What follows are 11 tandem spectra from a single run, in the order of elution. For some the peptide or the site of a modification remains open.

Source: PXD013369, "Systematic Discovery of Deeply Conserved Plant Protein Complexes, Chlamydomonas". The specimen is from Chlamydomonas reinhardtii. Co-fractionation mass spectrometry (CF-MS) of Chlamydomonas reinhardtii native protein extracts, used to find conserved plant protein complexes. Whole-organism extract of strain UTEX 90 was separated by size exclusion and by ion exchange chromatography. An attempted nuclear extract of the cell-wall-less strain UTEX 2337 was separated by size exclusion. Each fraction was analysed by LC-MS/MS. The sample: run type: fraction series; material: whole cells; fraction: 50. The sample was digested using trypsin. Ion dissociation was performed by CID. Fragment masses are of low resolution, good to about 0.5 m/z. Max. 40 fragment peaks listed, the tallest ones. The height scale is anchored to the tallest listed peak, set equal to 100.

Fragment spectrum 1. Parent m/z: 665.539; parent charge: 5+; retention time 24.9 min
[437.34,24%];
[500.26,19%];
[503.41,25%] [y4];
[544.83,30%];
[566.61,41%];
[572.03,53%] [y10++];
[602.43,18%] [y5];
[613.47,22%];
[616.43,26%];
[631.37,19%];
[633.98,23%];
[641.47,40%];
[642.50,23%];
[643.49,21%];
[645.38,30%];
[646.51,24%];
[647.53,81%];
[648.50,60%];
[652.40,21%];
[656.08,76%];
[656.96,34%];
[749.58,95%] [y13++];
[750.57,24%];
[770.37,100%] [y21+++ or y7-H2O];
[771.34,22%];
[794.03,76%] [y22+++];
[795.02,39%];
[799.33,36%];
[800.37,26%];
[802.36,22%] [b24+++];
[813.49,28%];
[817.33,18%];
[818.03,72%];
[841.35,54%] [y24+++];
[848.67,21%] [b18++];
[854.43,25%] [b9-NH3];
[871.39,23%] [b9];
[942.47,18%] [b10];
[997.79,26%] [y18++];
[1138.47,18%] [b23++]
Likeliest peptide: KEEAAEAAAAAGEKPAEAKPEEPKEDAVTQVR with an M+3 precursor, very likely
Mods: none
Explained intensity: 39%
Bond coverage: 11 of 31
Neutral mass: 3322.659 Da (M+3 peak)

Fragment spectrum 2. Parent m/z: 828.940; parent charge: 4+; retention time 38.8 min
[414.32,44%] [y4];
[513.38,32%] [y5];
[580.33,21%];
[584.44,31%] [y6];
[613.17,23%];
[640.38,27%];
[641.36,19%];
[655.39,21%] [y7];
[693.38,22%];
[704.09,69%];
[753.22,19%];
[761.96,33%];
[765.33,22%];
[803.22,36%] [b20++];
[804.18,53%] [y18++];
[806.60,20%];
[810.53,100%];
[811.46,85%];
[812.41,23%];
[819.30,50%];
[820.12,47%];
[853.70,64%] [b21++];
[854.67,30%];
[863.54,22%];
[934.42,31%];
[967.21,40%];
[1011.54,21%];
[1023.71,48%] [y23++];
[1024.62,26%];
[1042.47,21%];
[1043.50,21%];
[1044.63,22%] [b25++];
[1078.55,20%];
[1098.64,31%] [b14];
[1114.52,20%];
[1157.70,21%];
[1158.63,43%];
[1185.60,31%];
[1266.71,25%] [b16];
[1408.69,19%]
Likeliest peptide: TAAAAAVGSGAAAKPAPAGITPGVEPAAGSDAAAVPAAR with an M+1 precursor, very likely
Mods: none
Explained intensity: 30%
Bond coverage: 9 of 38
Neutral mass: 3311.731 Da (M+1 peak)

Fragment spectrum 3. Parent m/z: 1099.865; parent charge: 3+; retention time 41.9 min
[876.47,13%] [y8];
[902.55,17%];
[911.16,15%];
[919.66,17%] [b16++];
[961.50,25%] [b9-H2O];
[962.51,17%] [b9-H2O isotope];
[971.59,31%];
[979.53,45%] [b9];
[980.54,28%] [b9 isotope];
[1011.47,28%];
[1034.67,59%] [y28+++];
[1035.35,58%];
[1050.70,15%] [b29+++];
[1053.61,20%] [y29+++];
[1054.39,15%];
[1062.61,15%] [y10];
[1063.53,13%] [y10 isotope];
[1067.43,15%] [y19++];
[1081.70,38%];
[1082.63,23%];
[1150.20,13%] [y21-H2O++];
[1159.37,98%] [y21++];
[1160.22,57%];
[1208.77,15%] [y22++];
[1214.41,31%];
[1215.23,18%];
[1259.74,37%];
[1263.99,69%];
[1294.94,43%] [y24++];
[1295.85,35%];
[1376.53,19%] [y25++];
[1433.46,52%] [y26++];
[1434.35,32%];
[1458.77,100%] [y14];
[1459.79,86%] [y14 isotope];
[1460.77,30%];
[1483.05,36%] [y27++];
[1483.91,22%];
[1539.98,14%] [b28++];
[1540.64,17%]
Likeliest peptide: HGHVNYATVPSIC[Carbamidomethyl]YTHPEVASVGLTEEEAK with an M+2 precursor, very likely
Mods: carbamidomethylation on C13
Explained intensity: 57%
Bond coverage: 14 of 29
Neutral mass: 3296.573 Da (M+2 peak)

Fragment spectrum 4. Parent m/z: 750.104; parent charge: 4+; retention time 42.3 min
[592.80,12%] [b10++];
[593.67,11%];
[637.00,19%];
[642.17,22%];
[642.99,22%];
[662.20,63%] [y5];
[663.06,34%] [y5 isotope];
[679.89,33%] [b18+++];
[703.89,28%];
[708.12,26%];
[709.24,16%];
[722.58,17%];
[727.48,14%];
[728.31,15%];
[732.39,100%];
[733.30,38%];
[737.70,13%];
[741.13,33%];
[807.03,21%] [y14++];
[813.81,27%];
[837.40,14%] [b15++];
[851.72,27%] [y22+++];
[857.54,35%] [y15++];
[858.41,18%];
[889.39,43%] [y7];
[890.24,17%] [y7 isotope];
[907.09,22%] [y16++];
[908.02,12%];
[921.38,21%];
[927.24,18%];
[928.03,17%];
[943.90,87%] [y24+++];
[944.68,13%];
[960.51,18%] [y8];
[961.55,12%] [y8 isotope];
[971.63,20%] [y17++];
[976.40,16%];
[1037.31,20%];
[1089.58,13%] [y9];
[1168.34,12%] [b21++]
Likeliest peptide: APYLDKVHMEVTSAMPHEAQVPEC[Carbamidomethyl]EK with an M+1 precursor, near certain
Mods: carbamidomethylation on C24
Explained intensity: 47%
Bond coverage: 11 of 25
Neutral mass: 2996.387 Da (M+1 peak)

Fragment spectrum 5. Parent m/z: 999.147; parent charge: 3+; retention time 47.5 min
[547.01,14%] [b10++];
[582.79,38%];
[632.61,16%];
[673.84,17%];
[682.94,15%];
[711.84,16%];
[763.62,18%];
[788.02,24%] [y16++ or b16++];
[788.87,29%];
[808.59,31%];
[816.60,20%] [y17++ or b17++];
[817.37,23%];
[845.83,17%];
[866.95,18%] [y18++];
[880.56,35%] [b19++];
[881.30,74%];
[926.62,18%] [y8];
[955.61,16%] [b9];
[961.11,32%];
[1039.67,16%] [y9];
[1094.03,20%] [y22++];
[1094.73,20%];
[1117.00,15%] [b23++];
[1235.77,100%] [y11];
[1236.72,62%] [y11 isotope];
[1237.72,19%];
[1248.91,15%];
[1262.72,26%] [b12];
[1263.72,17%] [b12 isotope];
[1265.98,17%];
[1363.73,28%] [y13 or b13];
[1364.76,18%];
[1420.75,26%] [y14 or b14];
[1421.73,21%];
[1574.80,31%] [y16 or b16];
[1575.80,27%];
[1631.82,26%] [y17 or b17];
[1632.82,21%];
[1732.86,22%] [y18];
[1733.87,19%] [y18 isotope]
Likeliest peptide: DGVGHNIDFHAVTGPGGGAPVLYAEEGETK with an M+1 precursor, likely; or DGVGHN[Deamidated]IDFHAVTGPGGGAPVLYAEEGETK, long shot
Deamidation and a 13C precursor both add about 1 Da.
Neutral mass: 2994.419 Da (M+1 peak)

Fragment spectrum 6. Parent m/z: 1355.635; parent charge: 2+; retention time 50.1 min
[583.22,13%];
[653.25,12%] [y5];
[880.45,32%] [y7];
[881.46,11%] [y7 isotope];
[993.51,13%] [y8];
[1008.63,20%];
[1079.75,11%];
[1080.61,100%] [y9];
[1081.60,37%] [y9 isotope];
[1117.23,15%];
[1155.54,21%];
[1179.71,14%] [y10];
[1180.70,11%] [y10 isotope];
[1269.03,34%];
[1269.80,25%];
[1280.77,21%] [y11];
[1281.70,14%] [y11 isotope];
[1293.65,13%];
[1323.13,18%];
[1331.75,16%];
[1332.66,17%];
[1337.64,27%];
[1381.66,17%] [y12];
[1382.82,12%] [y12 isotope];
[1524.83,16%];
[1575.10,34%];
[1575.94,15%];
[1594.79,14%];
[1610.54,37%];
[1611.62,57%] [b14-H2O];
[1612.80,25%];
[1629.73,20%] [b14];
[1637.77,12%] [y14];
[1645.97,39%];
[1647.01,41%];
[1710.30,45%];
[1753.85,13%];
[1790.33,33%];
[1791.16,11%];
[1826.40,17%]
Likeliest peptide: SQTFTTYQDQQTTVSIQVYEGER with an M+1 precursor, very likely
Mods: none
Explained intensity: 40%
Bond coverage: 8 of 22
Neutral mass: 2709.255 Da (M+1 peak)

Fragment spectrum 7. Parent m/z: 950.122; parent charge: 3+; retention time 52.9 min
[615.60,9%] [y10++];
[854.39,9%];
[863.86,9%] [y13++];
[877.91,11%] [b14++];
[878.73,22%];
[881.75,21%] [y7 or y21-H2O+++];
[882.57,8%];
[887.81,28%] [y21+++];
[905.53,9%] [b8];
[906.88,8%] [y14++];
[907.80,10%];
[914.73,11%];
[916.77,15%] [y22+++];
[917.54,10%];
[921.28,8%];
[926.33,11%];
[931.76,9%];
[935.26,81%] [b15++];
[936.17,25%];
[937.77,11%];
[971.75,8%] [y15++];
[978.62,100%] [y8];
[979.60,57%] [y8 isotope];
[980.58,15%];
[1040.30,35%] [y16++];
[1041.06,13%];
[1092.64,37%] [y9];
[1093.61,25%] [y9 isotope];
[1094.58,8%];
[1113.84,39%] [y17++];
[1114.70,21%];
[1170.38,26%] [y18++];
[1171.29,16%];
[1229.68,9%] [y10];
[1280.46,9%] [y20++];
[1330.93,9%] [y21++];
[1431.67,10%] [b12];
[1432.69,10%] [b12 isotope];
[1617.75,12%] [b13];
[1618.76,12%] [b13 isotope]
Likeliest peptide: VSTGYLFHESYFWHNPGFIQNFR with an M+2 precursor, very likely; or VSTGYLFHESYFWHN[Deamidated]PGFIQNFR with an M+1 precursor, long shot
Deamidation and a 13C precursor both add about 1 Da.
Mods: none
Explained intensity: 74%
Bond coverage: 13 of 22
Neutral mass: 2847.344 Da (M+2 peak)

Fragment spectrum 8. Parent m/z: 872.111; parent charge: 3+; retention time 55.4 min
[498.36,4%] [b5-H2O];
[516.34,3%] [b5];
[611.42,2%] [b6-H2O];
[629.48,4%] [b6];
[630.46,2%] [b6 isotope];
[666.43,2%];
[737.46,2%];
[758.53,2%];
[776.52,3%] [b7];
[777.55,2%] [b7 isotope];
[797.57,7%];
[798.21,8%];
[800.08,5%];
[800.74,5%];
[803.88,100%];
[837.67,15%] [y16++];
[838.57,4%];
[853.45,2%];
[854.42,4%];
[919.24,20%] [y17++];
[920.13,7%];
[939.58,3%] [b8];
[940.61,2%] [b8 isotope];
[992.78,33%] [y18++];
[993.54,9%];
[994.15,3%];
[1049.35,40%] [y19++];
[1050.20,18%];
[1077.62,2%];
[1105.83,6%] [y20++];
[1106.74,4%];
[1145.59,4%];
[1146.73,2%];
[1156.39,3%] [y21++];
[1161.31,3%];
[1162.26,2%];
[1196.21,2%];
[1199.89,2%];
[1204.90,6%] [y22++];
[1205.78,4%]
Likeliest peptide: GFPTILFYPAGSDRTPIVFEGGDR with an M+2 precursor, very likely
Mods: none
Explained intensity: 42%
Bond coverage: 7 of 23
Neutral mass: 2613.311 Da (M+2 peak)

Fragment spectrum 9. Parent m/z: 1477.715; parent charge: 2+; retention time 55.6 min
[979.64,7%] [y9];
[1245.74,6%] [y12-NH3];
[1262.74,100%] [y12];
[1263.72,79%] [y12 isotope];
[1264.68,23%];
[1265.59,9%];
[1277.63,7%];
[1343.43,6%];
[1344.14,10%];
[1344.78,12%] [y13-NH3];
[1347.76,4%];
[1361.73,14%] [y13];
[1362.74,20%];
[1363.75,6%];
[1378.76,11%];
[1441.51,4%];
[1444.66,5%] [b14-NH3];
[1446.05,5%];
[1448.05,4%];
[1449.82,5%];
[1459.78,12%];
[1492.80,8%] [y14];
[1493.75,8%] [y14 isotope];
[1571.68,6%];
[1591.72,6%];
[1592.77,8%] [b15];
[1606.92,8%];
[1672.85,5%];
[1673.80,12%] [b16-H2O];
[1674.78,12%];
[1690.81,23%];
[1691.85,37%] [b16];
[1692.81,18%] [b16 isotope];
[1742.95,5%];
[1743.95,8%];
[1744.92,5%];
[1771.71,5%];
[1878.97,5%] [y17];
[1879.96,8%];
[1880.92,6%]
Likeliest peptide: NM[Oxidation]ISGAAQ[Deamidated]ADVC[Carbamidomethyl]LLMVPADGNFTTAIQK with an M+1 precursor, long shot; or NM[Oxidation]ISGAAQADVC[Carbamidomethyl]LLMVPADGNFTTAIQK with an M+2 precursor, long shot; or NM[Oxidation]ISGAAQADVC[Carbamidomethyl]LLMVPADGN[Deamidated]FTTAIQK with an M+1 precursor, long shot; or N[Deamidated]M[Oxidation]ISGAAQADVC[Carbamidomethyl]LLMVPADGNFTTAIQK with an M+1 precursor, long shot
Deamidation and a 13C precursor both add about 1 Da.
Neutral mass: 2953.415 Da (M+1 peak)

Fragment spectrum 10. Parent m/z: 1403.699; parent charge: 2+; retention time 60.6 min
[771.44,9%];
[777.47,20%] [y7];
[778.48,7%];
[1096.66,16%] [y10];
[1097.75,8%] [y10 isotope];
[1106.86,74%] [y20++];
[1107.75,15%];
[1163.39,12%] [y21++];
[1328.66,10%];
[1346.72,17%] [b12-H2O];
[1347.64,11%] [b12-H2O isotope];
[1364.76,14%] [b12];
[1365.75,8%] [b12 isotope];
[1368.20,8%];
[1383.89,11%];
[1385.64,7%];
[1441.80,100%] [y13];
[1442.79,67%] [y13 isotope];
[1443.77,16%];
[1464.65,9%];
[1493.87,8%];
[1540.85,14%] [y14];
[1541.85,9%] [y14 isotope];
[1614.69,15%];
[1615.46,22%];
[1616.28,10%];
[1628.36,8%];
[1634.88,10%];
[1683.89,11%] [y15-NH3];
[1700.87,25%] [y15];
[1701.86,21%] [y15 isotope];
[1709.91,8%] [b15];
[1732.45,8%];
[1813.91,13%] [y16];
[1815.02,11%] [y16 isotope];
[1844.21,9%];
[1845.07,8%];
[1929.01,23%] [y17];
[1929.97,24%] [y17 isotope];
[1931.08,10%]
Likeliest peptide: YDTTIPSVDIC[Carbamidomethyl]VPTFGFDPVTGIYK with an M+1 precursor, very likely
Mods: carbamidomethylation on C11
Explained intensity: 72%
Bond coverage: 9 of 24
Neutral mass: 2805.383 Da (M+1 peak)

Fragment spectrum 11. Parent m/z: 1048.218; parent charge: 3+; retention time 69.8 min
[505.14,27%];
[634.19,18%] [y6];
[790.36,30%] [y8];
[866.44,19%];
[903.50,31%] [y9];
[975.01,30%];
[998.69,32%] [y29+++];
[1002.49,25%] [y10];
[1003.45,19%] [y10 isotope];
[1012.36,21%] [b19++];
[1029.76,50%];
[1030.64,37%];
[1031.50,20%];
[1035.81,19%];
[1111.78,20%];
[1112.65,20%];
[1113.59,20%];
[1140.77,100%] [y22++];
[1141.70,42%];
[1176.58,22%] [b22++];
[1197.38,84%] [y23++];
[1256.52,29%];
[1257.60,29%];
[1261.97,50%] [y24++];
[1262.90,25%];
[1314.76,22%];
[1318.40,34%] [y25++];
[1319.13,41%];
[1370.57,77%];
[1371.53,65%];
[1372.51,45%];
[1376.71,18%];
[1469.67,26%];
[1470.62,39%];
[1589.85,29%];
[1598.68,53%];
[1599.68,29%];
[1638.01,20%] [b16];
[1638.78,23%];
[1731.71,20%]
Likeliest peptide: FAGTELELGGAEHVLLKEEDVIGVLSASEK with an M+2 precursor, very likely
Mods: none
Explained intensity: 36%
Bond coverage: 11 of 29
Neutral mass: 3141.632 Da (M+2 peak)